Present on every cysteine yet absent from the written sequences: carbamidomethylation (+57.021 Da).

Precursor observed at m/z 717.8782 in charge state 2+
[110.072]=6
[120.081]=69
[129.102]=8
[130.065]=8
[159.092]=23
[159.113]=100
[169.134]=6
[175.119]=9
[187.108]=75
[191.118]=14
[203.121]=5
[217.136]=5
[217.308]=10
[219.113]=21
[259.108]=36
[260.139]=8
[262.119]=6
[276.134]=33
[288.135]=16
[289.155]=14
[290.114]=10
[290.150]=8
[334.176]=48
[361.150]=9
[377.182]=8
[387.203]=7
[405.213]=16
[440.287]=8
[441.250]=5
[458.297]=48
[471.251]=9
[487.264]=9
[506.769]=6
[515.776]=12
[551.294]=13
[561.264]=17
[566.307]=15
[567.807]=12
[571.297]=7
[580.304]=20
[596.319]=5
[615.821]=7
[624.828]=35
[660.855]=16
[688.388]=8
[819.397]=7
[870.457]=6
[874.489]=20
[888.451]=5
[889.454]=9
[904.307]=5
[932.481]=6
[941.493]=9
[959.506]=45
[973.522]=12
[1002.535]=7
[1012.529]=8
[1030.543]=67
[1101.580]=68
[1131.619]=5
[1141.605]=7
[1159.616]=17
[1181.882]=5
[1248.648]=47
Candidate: SVFAAK(gg)RPSTWA - 99%
Bond coverage: 7 of 11
Source protein: 60s ribosomal protein l20 (A0A0F7SYB0)
Location: 201-212
Taxon: Phaffia rhodozyma
Residues whose order the peaks leave open: S1-V2, K6-R7, P8-S9, W11-A12
Peak assignments:
ion	m/z
imm F	120.081
imm W	159.092
a2	159.113
b2	187.108
int(FA-CO)	191.118
int(FA)	219.113
int(TW-CO)	260.139
y2	276.134
int(TW)	288.135
int(FAA)	290.150
b3	334.176
y3	377.182
b4-H2O	387.203
b4	405.213
y7-H2O²⁺	471.251
y8-H2O²⁺	506.769
y8²⁺	515.776
y9²⁺	551.294
y5	561.264
y10-H2O²⁺	615.821
y10²⁺	624.828
b7	874.489
y7-H2O	941.493
y7	959.506
y8-H2O	1012.529
y8	1030.543
y9	1101.580
a10	1131.619
b10-H2O	1141.605
b10	1159.616
y10	1248.648

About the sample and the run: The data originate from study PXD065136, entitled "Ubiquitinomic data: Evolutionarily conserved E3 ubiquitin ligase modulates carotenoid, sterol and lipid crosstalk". The specimen is from Phaffia rhodozyma. Experimental condition: strain: CBS 6938; genotype: wild type; material: cells; time: 12 h culture; extract: K-ε-GG ubiquitin remnant peptide enrichment. The peptides result from digestion with trypsin. MS2 spectra: HCD, acquired on Q Exactive HF-X.